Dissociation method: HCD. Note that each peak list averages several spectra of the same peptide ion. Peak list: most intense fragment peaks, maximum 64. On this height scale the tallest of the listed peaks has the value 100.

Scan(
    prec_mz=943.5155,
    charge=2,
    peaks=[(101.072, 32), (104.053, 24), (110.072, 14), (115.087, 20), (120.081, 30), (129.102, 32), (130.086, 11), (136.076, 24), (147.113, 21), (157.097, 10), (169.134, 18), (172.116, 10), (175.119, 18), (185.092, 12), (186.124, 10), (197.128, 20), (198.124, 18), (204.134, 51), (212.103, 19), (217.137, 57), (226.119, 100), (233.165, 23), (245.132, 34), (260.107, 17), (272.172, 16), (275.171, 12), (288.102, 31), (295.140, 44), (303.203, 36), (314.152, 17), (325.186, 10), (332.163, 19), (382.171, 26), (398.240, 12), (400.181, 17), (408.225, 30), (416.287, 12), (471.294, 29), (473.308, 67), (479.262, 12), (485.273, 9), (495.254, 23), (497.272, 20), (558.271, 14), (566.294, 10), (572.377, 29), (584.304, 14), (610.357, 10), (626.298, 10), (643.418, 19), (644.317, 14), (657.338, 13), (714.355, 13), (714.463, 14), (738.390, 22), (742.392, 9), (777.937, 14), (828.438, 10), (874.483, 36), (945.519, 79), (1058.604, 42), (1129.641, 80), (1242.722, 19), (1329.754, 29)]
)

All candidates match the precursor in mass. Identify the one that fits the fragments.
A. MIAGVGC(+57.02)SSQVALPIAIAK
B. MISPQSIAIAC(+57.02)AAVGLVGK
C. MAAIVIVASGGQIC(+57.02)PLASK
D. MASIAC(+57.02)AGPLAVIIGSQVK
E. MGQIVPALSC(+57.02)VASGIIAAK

MISPQSIAIAC(+57.02)AAVGLVGK, labeled B. Matched b and y ions per candidate: 2 for A, 16 for B, 2 for C, 2 for D and 2 for E.

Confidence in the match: very high, 99%
Fragment assignments: y1 147.113 | y2 204.134 | y3 303.203 | y4 416.287 | y5 473.308 | y6 572.377 | y7 643.418 | y9 874.483 | y10 945.519 | y11 1058.604 | y12 1129.641 | y13 1242.722 | y14 1329.754 | y16++ 777.937 | b2 245.132 | b3 332.163 | y1-H2O 129.102 | y1-NH3 130.086 | y2-H2O 186.124 | b3-H2O 314.152 | b6-H2O 626.298 | a2 217.137 | internal VG 157.097 | internal SP 185.092 | internal PQ-CO 198.124 | internal PQ 226.119 | internal SPQS 400.181 | internal PQSIA 497.272 | internal PQSIAI 610.357 | immonium Q 101.072 | immonium M 104.053